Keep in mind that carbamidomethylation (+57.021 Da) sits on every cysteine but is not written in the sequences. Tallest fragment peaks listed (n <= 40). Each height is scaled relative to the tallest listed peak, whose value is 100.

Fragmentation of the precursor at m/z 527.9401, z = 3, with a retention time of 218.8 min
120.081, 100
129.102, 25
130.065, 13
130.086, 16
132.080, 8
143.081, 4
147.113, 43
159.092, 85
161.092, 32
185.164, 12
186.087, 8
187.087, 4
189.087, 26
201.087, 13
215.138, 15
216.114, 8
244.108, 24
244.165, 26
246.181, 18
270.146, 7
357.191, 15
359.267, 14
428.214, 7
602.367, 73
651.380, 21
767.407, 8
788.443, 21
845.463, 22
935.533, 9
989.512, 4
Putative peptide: TSVGTFGSGWGWLVK (0.99)
Elemental formula: C75H108N18O20
Theoretical neutral mass: 1580.7987 Da
Precursor mass error: -0.2 ppm
Intensity explained: 79%
Cleavages seen: 8 of 14
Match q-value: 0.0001
Protein's organism: Pseudomonas putida
Order not shown by the fragments: T1-S2, V3-F6, G7-S8, G11-W12
Assigned peaks: immonium F at 120.08; y1-H2O at 129.10; y1-NH3 at 130.09; y1 at 147.11; immonium W at 159.09; a2 at 161.09; b2 at 189.09; int. GW-CO at 216.11; int. GW at 244.11; y2 at 246.18; b3-H2O at 270.15; int. GWL at 357.19; y3 at 359.27; b5-H2O at 428.21; y5 at 602.37; y6 at 788.44; y7 at 845.46; y9 at 989.51

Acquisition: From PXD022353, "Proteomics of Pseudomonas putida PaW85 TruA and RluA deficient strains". Organism of origin: Pseudomonas putida KT2440. Recorded for this sample: strain: PaW85 (KT2440 isogenic); material: whole cells; genotype: rluA deletion; medium: M9 glucose + casamino acids; time: mid-log phase. Cleavage enzyme: trypsin. Run on LTQ Orbitrap XL.